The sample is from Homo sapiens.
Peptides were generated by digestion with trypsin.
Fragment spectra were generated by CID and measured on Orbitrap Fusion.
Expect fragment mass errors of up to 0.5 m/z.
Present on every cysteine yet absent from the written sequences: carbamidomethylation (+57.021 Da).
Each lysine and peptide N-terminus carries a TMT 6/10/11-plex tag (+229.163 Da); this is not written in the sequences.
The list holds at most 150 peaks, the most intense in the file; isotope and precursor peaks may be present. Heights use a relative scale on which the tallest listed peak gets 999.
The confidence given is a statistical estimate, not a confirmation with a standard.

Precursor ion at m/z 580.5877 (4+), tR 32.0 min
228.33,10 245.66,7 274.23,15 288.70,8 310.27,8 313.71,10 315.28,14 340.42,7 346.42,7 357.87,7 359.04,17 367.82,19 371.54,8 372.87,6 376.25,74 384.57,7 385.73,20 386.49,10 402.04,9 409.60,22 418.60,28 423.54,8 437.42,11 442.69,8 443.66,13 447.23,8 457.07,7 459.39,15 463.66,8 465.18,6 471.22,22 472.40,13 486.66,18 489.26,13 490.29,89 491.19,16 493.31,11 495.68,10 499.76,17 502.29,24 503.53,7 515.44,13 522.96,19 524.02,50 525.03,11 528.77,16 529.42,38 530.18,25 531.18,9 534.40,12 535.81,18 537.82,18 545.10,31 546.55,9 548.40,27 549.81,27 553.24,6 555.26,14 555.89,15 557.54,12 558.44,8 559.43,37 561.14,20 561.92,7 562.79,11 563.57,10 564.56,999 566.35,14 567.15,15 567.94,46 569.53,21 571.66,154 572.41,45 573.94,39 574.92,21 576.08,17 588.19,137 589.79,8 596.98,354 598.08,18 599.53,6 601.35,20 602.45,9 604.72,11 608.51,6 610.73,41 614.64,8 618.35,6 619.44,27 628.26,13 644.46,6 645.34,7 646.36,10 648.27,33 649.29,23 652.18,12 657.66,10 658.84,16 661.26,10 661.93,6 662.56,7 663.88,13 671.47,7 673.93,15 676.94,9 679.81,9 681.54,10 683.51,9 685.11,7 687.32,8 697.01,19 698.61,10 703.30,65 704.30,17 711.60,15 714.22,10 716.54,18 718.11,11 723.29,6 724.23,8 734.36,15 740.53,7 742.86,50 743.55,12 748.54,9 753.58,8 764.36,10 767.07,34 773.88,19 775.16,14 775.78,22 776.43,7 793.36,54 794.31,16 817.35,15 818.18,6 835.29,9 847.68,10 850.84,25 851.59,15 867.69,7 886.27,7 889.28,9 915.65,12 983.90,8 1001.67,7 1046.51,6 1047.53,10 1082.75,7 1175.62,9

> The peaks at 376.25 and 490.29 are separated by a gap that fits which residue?
Between the peaks lies a gap of 114.04, matching asparagine (N), for which the residue mass is 114.04.

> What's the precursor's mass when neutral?
M = (m/z − 1.00728) × 4 = 2318.322 Da.

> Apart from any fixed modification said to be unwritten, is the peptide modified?
Negative.

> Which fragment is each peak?
376.25,y1
490.29,y2
619.44,y3
548.40,y7++
596.98,y8++
471.22,b2
564.56,b5++
742.86,b8++
588.19,y8-H2O++ or y8-NH3++
491.19,y2 13C

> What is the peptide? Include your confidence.
IQLWKPPYTDENK
Match probability: 99%
Alternatives: none in contention

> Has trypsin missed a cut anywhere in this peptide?
No missed cleavages.

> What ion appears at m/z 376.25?
For m/z 376.25, the assignment is y1: the last residue (K), charge 1+.

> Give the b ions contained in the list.
b2, b5 and b8.